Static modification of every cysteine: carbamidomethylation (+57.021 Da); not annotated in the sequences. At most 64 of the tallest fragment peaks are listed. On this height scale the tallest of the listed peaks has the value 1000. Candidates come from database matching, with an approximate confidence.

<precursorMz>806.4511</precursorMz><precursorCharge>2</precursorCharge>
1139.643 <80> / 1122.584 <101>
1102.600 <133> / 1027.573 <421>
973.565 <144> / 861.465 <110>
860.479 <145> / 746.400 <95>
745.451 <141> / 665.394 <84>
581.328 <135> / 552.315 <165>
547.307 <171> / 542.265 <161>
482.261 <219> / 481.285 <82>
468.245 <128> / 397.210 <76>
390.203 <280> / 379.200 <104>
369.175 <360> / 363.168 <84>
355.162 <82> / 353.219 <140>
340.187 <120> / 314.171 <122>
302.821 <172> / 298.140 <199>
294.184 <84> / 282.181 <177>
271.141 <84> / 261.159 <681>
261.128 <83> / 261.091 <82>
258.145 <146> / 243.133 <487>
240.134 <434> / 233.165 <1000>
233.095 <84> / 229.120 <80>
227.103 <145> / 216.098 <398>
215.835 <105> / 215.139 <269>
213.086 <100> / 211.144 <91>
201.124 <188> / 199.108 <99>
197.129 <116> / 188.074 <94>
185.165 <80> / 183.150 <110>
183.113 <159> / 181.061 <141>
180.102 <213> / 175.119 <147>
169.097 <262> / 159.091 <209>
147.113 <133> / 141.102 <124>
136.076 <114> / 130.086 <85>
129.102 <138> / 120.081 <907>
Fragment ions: y1 147.113 | y5 547.307 | y7 746.400 | y10 1027.573 | b3 258.145 | y1-H2O 129.102 | y1-NH3 130.086 | b3-H2O 240.134
Candidates:
1. GTVVDIPALAQALESK, probability 90%
PTMs: none
Elemental formula: C71H122N18O24
Precursor error: -0.2 ppm
Explained intensity: 13%
Organism: Proteus mirabilis
Measured neutral mass: 1610.888 Da
Order not shown by the fragments: G1-V3, V4-I6, P7-L9, A10-Q11, A12-S15
Probably mixed in: SQFIETMLDNHEIDLALTTAR (3+), giving y1 175.119 | b2 216.098 | b3 363.168 | y7 745.451 | y8 860.479 | y9 973.565 | y10 1102.600

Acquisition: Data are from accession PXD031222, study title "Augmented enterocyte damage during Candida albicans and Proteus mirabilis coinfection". Species in the dataset: Candida albicans and Proteus mirabilis HI4320. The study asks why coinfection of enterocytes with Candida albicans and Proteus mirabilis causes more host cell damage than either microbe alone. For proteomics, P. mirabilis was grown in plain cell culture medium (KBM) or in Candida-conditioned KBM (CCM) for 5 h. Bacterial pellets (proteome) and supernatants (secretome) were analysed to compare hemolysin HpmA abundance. Sample details: strain: HI4320; medium: KBM cell culture medium; treatment: none (unconditioned medium); time: 5 h. Protein digestion was performed with trypsin. Recorded on Q Exactive HF.